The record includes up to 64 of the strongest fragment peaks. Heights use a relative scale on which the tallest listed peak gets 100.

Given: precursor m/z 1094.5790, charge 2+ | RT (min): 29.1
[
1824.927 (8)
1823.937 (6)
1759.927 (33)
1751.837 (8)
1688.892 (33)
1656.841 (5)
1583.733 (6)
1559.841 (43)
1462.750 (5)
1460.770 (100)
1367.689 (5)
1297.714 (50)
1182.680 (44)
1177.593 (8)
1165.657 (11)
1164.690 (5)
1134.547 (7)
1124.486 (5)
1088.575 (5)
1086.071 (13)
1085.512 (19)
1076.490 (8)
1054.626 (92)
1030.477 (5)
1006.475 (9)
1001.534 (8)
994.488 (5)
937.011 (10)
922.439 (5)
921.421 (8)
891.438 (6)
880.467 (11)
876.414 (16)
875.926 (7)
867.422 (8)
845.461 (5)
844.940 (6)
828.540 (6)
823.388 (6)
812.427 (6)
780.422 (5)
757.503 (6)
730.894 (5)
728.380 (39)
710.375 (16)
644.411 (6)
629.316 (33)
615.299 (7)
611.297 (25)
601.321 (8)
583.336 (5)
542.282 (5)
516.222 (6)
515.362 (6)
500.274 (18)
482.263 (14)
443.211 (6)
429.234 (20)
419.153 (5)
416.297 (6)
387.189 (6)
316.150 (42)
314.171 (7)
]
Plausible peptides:
1. SVEIAEVYDQPEALEVIKR	0.99
PTMs: none
Precursor mass error: +0.5 ppm
Matched intensity: 80%
Cleavages seen: 14 of 18
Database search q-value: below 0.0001
From protein: inorganic diphosphatase (ppa, Q1D0V7)
Protein positions: 179-197
Taxon: Myxococcus xanthus
Order not fixed by the main ion series: S1-V2, P11-E12, I17-R19
Peak annotations: 416.297 is y3; 515.362 is y4; 644.411 is y5; 757.503 is y6; 828.540 is y7; 1054.626 is y9; 1182.680 is y10; 1297.714 is y11; 1460.770 is y12; 730.894 is y12 2+; 1559.841 is y13; 780.422 is y13 2+; 1688.892 is y14; 844.940 is y14 2+; 1759.927 is y15; 880.467 is y15 2+; 937.011 is y16 2+; 1001.534 is y17 2+; 316.150 is b3; 429.234 is b4; 500.274 is b5; 629.316 is b6; 728.380 is b7; 891.438 is b8; 1006.475 is b9; 1134.547 is b10; 1164.690 is y10-H2O; 1165.657 is y10-NH3; 583.336 is y10-NH3 2+; 482.263 is b5-H2O; 611.297 is b6-H2O; 710.375 is b7-H2O; 601.321 is a6; 1086.071 is parent-NH3 2+; 314.171 is internal-EIA; 443.211 is internal-EIAE

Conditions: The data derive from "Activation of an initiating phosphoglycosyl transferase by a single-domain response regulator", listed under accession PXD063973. Sample from Myxococcus xanthus DK 1622. Conditions of this sample: strain: DK1622 background; material: cells. Proteins were cut into peptides with trypsin. Run on Orbitrap Exploris 480, fragmented with HCD.